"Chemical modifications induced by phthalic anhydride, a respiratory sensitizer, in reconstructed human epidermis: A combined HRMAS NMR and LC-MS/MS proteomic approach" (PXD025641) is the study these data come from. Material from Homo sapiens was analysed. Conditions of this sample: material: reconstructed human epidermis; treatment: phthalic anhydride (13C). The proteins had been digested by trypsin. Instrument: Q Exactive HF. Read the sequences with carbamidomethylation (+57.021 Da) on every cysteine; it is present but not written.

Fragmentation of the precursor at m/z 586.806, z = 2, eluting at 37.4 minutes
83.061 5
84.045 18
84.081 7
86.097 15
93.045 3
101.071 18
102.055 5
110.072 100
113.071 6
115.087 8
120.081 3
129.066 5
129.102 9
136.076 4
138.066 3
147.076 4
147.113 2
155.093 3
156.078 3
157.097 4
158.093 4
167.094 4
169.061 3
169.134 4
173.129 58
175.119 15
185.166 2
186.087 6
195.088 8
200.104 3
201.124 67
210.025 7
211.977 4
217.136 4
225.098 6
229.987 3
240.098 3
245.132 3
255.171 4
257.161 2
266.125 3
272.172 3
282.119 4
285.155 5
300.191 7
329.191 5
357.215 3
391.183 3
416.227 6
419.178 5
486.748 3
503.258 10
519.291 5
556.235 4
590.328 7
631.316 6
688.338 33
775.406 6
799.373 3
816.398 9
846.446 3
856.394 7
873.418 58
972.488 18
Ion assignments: y1 +R 175.12; y2 +P 272.17; y3 +G 329.19; y4 +S 416.23; y5 +S 503.26; y6 +Q 631.32; y7 +G 688.34; y8 +Q 816.40; y9 +G 873.42; y10 +V 972.49; y10(2+) 486.75; b2 +SL 201.12; b3 +V 300.19; b4 +G 357.22; y1-NH3 158.09; y8-NH3 799.37; y9-NH3 856.39; a2 173.13; int(VG-CO) 129.10; int(VG) 157.10; int(GQ) 186.09; int(VGQ) 285.16; Q-NH3 immonium 84.05; L/I immonium 86.10; Q immonium 101.07
Ranking:
#1 SLVGQGQSSGPR, probability 99%
Monoisotopic mass: 1171.5945 Da
Matched intensity: 60%
Bond coverage: 10 of 11
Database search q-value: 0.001
Cleavage: one end was not made by the enzyme
Order not shown by the fragments: S1-L2